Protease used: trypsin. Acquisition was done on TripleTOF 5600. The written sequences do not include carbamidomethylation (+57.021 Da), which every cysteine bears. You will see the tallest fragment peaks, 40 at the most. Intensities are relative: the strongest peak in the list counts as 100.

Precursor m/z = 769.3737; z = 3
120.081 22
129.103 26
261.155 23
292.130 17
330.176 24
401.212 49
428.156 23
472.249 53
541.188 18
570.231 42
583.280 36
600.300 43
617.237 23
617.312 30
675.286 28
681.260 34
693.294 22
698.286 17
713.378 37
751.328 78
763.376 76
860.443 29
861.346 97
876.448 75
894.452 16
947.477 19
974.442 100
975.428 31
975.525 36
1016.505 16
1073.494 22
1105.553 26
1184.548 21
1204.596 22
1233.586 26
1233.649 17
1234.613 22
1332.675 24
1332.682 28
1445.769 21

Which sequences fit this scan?
KPSTGELFSSAQVLYQAAS[Phospho]GGK [0.99]

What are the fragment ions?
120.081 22 immonium F
129.103 26 y(1)-H2O
261.155 23 y(3)
292.130 17 YQ internal
330.176 24 y(4)-H3PO4
401.212 49 y(5)-H3PO4
428.156 23 y(4)
472.249 53 y(6)-H3PO4
541.188 18 ?
570.231 42 y(6)
583.280 36 b(6)-NH3
600.300 43 b(6)
617.237 23 ?
617.312 30 b(12)++
675.286 28 ?
681.260 34 y(7)-NH3
693.294 22 ?
698.286 17 y(7)
713.378 37 b(7)
751.328 78 ?
763.376 76 parent-H2O+++
860.443 29 b(8)
861.346 97 y(8)
876.448 75 y(9)-H3PO4
894.452 16 ?
947.477 19 b(9)
974.442 100 y(9)
975.428 31 ?
975.525 36 y(10)-H3PO4
1016.505 16 b(10)-H2O
1073.494 22 y(10)
1105.553 26 b(11)
1184.548 21 y(11)-NH3
1204.596 22 ?
1233.586 26 ?
1233.649 17 ?
1234.613 22 ?
1332.675 24 ?
1332.682 28 b(13)
1445.769 21 b(14)

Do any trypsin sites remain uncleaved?
None were missed.

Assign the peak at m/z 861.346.
Peak m/z 861.346 -> y(8): the last 8 residues (YQAASGGK), charge 1+.